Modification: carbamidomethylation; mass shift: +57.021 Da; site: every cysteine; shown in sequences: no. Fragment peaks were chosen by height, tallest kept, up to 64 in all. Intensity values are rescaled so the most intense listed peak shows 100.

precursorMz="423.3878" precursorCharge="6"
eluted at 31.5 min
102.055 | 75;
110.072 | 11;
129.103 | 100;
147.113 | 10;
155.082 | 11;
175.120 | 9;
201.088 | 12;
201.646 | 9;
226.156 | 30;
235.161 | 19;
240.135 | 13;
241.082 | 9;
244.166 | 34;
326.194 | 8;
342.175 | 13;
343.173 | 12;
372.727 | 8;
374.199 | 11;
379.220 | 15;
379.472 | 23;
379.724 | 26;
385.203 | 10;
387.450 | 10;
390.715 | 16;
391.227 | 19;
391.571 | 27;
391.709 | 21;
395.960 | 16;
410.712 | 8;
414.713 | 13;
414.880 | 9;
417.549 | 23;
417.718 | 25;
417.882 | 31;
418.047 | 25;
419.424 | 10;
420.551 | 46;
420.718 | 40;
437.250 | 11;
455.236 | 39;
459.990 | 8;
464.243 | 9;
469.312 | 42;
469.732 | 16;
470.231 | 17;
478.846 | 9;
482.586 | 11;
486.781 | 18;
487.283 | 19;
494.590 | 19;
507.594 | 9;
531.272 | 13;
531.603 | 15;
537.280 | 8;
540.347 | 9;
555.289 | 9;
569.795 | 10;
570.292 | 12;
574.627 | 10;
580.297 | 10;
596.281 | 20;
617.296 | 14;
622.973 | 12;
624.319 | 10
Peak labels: y1+ +K (147.11), y2+ +P (244.17), y4+ +PK (469.31), y4++ (235.16), y5+ +A (540.35), y8++ +EEE (464.24), y13+++ (494.59), y14+++ +K (537.28), y15+++ +E (580.30), b16+++ (622.97), y1-H2O+ (129.10), y2-H2O+ (226.16), y6-H2O++ (326.19), y7-H2O++ (390.72), y8-H2O++ (455.24), b2-H2O+ (240.14), b6-NH3++ (342.18), p-NH3^6 (420.55), imm(E) (102.06), p-NH3^6 iso1 (420.72)
Putative IDs:
- KEANKEPEKPKEEAEEEAPKPK | 90%
Mods: none
Precursor mass error: -1.3 ppm
Bond coverage: 9 of 21
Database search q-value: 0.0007
Precursor neutral mass: 2534.283 Da
Order taken from the database: K1-P7, P10-A14, P19-K20

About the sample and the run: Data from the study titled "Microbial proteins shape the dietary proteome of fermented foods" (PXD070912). Recorded for this sample: material: tempeh; extract: SDS lysate, S-Trap tryptic peptides. The protein sample was treated with trypsin for digestion. Instrument: Orbitrap Exploris 480; fragmentation: HCD.